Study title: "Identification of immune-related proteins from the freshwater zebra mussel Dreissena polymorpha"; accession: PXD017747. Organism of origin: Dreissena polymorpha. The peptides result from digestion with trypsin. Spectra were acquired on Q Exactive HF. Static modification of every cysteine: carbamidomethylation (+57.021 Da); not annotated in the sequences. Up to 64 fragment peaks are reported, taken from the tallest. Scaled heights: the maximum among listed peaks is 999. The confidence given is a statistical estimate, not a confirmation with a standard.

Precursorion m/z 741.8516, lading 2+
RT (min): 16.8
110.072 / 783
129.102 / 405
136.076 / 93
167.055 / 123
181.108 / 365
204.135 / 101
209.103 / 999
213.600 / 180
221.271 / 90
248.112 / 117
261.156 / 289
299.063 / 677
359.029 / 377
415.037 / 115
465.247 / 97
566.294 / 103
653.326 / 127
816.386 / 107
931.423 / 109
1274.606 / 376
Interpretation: HASQKDYSTGFGGK
How sure: 0.99
Formula: C64H95N19O22
Mass error: -0.8 ppm
Backbone bonds with an ion: 8 of 13
Protein's organism: Dreissena polymorpha
Measured neutral mass: 1481.689 Da
Residues whose order the peaks leave open: H1-A2, S3-K5, G10-F11, G13-K14
Assigned peaks: 110.07 = immonium H, 129.10 = y1-H2O, 136.08 = immonium Y, 181.11 = a2, 204.14 = y2, 209.10 = b2, 261.16 = y3, 465.25 = y5, 566.29 = y6, 653.33 = y7, 816.39 = y8, 931.42 = y9, 1274.61 = y12